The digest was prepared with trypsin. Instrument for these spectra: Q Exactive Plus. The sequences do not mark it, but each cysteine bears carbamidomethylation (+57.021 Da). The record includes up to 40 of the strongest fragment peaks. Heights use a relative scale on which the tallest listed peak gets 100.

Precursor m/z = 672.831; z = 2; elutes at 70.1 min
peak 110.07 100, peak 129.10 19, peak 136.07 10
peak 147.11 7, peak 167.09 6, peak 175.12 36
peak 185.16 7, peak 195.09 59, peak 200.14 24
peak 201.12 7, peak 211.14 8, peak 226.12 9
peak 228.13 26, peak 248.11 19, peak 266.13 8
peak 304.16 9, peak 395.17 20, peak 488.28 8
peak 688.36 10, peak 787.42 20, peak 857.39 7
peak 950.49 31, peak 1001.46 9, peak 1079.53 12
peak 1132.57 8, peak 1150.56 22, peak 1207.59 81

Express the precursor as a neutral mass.
Computed: 1343.647 Da. Method: (m/z − 1.00728) × 2.

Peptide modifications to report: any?
Negative.

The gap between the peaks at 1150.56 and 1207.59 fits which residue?
The step is 57.03; glycine (G) has residue mass 57.02 and matches it.

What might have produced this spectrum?
HGAEYVAEALER (almost certain)

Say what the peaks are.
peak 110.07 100 imm. H, peak 129.10 19 ?, peak 136.07 10 imm. Y
peak 147.11 7 ?, peak 167.09 6 a2+, peak 175.12 36 y1+
peak 185.16 7 ?, peak 195.09 59 b2+, peak 200.14 24 ?
peak 201.12 7 ?, peak 211.14 8 ?, peak 226.12 9 ?
peak 228.13 26 ?, peak 248.11 19 b3-H2O+, peak 266.13 8 b3+
peak 304.16 9 y2+, peak 395.17 20 b4+, peak 488.28 8 y4+
peak 688.36 10 y6+, peak 787.42 20 y7+, peak 857.39 7 b8+
peak 950.49 31 y8+, peak 1001.46 9 ?, peak 1079.53 12 y9+
peak 1132.57 8 y10-H2O+, peak 1150.56 22 y10+, peak 1207.59 81 y11+

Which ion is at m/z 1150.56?
The ion y10+ accounts for m/z 1150.56: the last 10 residues (AEYVAEALER), charge 1+.